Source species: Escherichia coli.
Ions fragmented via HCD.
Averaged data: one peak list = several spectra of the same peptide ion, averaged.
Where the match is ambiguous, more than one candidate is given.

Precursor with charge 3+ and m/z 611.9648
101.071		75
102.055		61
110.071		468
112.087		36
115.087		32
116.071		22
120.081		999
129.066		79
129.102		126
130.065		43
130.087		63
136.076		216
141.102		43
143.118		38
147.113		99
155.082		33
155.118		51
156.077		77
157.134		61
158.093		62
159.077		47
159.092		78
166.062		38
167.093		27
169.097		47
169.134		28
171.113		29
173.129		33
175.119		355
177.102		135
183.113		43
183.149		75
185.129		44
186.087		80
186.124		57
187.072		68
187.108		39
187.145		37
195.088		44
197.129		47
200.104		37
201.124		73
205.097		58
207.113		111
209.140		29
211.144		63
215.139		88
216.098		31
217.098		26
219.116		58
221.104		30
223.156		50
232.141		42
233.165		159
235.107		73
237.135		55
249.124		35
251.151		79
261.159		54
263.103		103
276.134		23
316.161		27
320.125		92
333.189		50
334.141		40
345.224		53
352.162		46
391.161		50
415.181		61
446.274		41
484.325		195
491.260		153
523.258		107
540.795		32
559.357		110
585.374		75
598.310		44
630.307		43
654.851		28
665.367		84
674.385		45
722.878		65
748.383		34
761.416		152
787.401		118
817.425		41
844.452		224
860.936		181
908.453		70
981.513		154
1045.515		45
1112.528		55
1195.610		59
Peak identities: y1 175.12, y2 232.14, y3 333.19, y4 446.27, y5 559.36, y6 674.39, y7 761.42, y8 908.45, y9 1045.52, y9++ 523.26, y11++ 630.31, b2 129.07, b3 276.13, b4 391.16, y1-NH3 158.09, y3-NH3 316.16, y8-CH4SO 844.45, y9-CH4SO 981.51, y9-CH4SO++ 491.26, y11-CH4SO 1195.61, y11-CH4SO++ 598.31, a2 101.07, int. GFD 320.13, int. FDA 334.14, int. DVH 352.16, int. DAID 415.18, H immonium 110.07, R-NH3 immonium 112.09, F immonium 120.08
Top hit: AGFDAIDVHM[Oxidation]SDLLTGR, probability 99%
Modifications: oxidation on M10
Elemental formula: C78H124N22O27S
Calculated mass: 1832.8727 Da
Matched intensity: 48%
Taxon: Escherichia coli